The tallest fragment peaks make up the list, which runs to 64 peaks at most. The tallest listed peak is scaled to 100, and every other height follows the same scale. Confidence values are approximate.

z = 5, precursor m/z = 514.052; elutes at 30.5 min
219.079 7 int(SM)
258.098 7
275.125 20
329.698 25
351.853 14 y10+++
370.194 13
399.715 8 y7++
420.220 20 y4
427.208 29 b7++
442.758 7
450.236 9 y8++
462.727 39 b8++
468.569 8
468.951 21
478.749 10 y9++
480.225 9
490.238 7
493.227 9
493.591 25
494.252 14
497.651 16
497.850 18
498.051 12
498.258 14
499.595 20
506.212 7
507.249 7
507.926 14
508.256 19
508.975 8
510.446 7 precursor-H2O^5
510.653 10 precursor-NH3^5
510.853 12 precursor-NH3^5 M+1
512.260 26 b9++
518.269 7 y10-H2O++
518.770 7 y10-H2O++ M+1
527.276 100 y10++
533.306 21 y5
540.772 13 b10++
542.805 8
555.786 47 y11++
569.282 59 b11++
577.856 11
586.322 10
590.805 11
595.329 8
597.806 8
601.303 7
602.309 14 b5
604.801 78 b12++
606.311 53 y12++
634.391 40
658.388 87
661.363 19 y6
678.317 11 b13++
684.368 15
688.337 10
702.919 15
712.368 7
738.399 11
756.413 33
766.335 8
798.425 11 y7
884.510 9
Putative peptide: RNISMHNAVGGAM(ox)TGPGTHQLSSAR, probability 99%
PTMs: oxidation on M13 | Molecular formula: C103H172N38O35S2 | Protein match: Cyclic AMP-responsive element-binding protein 5 (CREB5, Q02930) | Location: 97-121 | Taxon: Homo sapiens | Order taken from the database: R1-M5, H6-N7, S22-R25

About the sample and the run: organism=Homo sapiens. Experimental condition: strain: U2OS; treatment: hydroxyurea; time: 24 h; extract: His10-SUMO-2 conjugate purification (denaturing). The protease here was trypsin. Frag. method: HCD.